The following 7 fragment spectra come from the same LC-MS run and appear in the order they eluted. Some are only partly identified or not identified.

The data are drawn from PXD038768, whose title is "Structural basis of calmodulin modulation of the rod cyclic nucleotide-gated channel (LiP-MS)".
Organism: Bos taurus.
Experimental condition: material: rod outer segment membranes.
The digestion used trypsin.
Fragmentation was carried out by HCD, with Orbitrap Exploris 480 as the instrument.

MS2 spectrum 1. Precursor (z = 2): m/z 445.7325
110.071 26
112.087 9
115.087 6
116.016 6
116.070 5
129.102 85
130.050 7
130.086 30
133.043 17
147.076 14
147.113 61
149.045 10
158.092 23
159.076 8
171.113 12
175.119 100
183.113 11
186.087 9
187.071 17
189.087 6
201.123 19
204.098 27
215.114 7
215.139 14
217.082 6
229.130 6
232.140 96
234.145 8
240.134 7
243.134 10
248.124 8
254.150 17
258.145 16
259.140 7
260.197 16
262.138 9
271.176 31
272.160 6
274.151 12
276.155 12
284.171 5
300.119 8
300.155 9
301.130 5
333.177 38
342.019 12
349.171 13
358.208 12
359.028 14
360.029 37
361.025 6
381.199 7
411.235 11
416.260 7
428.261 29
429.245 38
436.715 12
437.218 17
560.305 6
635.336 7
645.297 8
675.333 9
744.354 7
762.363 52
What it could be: {"KSDNLGEK": "99%"}
Observed mass: 889.450 Da | Peptide ends: one end was not made by the enzyme | Order not shown by the fragments: N4-L5
Assignments: y1-18 (129.102), y1-17 (130.086), y1 (147.113), y2-18 (258.145), y2 (276.155), int(LGE) (300.155), y3 (333.177), prec-17^2 (437.218), y5 (560.305), y6 (675.333), b7 (744.354), y7 (762.363)

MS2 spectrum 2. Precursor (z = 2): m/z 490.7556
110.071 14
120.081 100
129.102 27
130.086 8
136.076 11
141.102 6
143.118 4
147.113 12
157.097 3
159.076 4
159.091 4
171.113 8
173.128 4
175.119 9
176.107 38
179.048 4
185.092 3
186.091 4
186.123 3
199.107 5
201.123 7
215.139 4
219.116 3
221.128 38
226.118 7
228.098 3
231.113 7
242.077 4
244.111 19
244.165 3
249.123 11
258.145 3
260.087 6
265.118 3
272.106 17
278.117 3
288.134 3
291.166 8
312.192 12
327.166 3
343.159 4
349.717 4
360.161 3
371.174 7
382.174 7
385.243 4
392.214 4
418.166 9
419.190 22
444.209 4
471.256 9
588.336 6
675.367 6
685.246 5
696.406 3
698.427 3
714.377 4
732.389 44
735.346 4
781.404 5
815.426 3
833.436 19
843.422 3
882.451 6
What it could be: {"FTGSVPTGSK": "99%"}
Observed mass: 979.497 Da | Peptide ends: one end was not made by the enzyme | Order not shown by the fragments: V5-P6, G8-S9
Assignments: immonium F (120.081), y1-18 (129.102), y1-17 (130.086), y1 (147.113), int(TG) (159.076), int(PT-28) (171.113), int(PT) (199.107), a2 (221.128), b2-18 (231.113), b2 (249.123), b3-18 (288.134), y3 (291.166), int(PTGS) (343.159), y4 (392.214), y5-18 (471.256), y6 (588.336), y7 (675.367), y8-18 (714.377), y8 (732.389), y9-18 (815.426), y9 (833.436)

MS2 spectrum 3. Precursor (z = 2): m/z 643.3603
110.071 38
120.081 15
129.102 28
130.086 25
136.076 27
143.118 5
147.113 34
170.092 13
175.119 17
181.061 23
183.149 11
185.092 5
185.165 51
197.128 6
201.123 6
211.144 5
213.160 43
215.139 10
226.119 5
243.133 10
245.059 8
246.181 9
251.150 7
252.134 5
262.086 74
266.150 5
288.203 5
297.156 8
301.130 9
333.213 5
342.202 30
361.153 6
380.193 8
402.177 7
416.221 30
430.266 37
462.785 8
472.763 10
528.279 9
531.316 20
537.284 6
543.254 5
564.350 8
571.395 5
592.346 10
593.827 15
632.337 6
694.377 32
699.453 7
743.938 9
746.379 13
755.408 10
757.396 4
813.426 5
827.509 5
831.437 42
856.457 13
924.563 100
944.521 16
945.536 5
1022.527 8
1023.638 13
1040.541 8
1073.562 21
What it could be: {"VLEIHYTPSVK": "99%"}
Observed mass: 1284.706 Da | Peptide ends: one end was not made by the enzyme | Order not shown by the fragments: none
Assignments: immonium H (110.071), y1-18 (129.102), y1-17 (130.086), immonium Y (136.076), y1 (147.113), int(PS) (185.092), a2 (185.165), b2 (213.160), int(LE-28) (215.139), int(LE) (243.133), y2 (246.181), int(IH) (251.150), int(HY) (301.130), y3 (333.213), b3 (342.202), int(EIH) (380.193), int(HYT) (402.177), y7^2 (416.221), y4 (430.266), y8^2 (472.763), y9-18^2 (528.279), y5 (531.316), y9^2 (537.284), int(EIHY) (543.254), a5 (564.350), b5 (592.346), y10^2 (593.827), y6 (694.377), b6 (755.408), y7-18 (813.426), y7 (831.437), b7 (856.457), y8 (944.521), b9-18 (1022.527), b9 (1040.541), y9 (1073.562)

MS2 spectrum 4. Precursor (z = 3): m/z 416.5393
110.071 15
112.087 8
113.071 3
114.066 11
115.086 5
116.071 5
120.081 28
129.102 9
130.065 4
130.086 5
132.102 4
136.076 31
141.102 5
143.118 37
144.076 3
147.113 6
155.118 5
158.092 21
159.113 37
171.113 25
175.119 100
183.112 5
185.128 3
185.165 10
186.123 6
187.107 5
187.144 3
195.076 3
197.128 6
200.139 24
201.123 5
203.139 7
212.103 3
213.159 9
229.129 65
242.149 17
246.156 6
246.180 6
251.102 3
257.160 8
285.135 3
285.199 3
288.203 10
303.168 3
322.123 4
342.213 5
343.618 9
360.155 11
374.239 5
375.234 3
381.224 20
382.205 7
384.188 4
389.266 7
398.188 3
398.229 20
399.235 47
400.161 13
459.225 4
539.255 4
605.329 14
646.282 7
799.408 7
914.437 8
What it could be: {"AVYDFDRFSK": "60%"}
Observed mass: 1246.596 Da
Assignments: immonium R-17 (112.087), immonium F (120.081), y1-18 (129.102), y1-17 (130.086), immonium Y (136.076), a2 (143.118), y1 (147.113), b2 (171.113), y8^2 (539.255), y6 (799.408), y7 (914.437)

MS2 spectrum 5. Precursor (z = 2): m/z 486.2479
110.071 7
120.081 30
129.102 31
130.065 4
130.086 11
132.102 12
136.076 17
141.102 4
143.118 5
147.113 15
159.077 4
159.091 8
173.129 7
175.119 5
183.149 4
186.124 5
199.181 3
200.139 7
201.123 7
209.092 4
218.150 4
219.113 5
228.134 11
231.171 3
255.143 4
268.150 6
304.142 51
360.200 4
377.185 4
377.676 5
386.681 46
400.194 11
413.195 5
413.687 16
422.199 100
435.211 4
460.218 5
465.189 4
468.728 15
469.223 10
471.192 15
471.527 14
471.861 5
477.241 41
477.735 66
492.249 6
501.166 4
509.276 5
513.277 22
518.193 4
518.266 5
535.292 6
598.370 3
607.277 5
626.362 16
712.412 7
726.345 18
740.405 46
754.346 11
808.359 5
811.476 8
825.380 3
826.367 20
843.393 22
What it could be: {"NILIDFAK plus a calcium ion in place of two protons (+37.947 Da), site not determined": "65%"}
Observed mass: 970.481 Da
Assignments: immonium F (120.081), y1-18 (129.102), y1-17 (130.086), y1 (147.113), a2 (200.139), y2-17 (201.123), y2 (218.150), b2 (228.134), prec-18^2 (477.241), prec-17^2 (477.735), y4-17 (501.166), y4 (518.193), b5 (607.277), y6-18 (726.345), b6 (754.346), b7-17 (808.359), b7 (825.380)

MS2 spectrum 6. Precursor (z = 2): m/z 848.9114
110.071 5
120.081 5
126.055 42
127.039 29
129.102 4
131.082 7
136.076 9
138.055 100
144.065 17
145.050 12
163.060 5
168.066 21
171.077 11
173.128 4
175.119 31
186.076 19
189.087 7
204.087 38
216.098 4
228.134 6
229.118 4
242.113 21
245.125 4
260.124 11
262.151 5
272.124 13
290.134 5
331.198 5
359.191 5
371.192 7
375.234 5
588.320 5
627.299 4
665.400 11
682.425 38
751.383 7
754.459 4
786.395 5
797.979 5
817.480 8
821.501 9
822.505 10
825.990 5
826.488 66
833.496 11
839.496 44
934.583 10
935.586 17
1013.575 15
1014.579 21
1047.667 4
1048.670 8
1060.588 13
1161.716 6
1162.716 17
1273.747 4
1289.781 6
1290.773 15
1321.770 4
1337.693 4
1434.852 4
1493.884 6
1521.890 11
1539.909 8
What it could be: {"[Carbamidomethyl]-TPEELFHPLGADSQV": "40%"}
Observed mass: 1695.808 Da
Assignments: immonium H (110.071), immonium F (120.081), a1 (131.082), a2 (228.134), y2-17 (229.118), b5 (627.299), y8 (786.395)

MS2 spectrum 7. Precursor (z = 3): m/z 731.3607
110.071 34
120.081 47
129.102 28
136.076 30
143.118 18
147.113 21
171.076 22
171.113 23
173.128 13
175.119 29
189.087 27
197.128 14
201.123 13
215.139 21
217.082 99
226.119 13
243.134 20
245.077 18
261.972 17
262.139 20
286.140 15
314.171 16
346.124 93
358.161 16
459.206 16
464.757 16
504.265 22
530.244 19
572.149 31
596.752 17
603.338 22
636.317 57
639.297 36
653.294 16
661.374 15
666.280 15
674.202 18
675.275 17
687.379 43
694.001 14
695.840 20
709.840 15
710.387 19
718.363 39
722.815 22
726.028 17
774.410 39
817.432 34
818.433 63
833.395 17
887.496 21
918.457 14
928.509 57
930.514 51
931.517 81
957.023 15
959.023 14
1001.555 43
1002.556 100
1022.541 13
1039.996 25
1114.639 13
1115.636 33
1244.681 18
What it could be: {"LGDAGLAELC[Carbamidomethyl]PGLLSPSSQLR with a calcium ion in place of two protons (+37.947 Da) (unlocalised)": "40%"}
Observed mass: 2191.060 Da
Assignments: a2 (143.118), b2 (171.113), y1 (175.119), b3 (286.140), y18^3 (636.317), y6 (687.379), y7 (774.410), y15^2 (833.395), y8 (887.496), y17^2 (918.457), y20^2 (1039.996)